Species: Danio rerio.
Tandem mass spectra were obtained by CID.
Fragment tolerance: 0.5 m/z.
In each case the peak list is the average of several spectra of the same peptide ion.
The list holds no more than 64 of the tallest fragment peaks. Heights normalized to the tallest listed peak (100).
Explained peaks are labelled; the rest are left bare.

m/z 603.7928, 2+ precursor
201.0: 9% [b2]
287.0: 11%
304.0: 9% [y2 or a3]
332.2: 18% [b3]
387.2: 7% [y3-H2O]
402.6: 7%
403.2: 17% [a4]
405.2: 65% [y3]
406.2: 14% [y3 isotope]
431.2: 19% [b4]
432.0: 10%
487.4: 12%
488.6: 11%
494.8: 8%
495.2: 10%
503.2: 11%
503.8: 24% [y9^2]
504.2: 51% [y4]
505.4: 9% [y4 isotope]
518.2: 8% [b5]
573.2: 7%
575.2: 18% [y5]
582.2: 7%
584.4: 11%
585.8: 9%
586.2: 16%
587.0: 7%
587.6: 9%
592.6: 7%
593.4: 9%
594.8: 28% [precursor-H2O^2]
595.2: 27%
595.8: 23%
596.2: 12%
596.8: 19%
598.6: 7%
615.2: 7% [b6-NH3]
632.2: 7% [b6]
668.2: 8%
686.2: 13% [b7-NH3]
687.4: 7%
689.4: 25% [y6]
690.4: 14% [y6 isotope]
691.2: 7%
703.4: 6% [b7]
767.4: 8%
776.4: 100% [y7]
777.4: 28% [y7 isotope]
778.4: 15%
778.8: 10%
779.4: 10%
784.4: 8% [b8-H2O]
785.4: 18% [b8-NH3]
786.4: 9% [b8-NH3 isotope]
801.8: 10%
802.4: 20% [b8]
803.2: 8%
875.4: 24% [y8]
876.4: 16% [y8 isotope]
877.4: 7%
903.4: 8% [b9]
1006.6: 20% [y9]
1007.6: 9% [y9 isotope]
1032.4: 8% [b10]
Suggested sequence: AEMVSNAVTER
Assignment confidence: near certain
PTMs: none
Elemental formula: C48H83N15O19S
Monoisotopic mass: 1205.5710 Da
Intensity explained: 65%
Bond coverage: 9 of 10
Order taken from the database: A1-E2